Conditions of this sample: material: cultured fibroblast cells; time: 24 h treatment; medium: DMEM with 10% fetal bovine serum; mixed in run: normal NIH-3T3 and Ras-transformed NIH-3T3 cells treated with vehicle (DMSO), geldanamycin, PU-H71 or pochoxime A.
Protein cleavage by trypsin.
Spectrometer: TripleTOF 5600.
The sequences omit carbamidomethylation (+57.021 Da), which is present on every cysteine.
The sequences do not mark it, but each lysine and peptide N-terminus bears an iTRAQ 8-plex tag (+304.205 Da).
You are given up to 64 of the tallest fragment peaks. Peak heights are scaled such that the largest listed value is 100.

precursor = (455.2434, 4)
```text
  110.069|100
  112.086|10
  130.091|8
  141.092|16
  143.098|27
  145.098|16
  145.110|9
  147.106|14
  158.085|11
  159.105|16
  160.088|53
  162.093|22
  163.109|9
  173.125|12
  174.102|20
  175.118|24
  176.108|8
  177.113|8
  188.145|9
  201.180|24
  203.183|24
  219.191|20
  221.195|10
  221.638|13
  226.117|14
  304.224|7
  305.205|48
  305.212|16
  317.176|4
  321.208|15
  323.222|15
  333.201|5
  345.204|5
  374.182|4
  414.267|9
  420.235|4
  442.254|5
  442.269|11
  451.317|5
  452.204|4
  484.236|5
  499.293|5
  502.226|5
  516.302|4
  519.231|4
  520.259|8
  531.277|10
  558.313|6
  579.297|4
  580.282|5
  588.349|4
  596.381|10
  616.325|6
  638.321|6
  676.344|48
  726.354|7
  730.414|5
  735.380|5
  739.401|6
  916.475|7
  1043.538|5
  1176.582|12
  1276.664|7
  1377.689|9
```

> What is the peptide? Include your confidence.
HTVDQTRPGAFER
Estimated confidence: near certain, 99%
Next best: n/a

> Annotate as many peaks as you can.
110.069 is Imm-H, 112.086 is Imm-R-17, 175.118 is y1, 221.638 is b1^2, 226.117 is y3^2, 305.212 is cleaved tag, 442.269 is b1, 502.226 is int. PGAFE, 531.277 is y9^2, 580.282 is y10-17^2, 638.321 is y11^2, 676.344 is y6, 739.401 is b4-18, 1043.538 is y9-18, 1176.582 is y10

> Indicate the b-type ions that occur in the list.
b1.

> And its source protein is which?
Prolow-density lipoprotein receptor-related protein 1 (Lrp1, Q91ZX7), residues 2311 to 2323.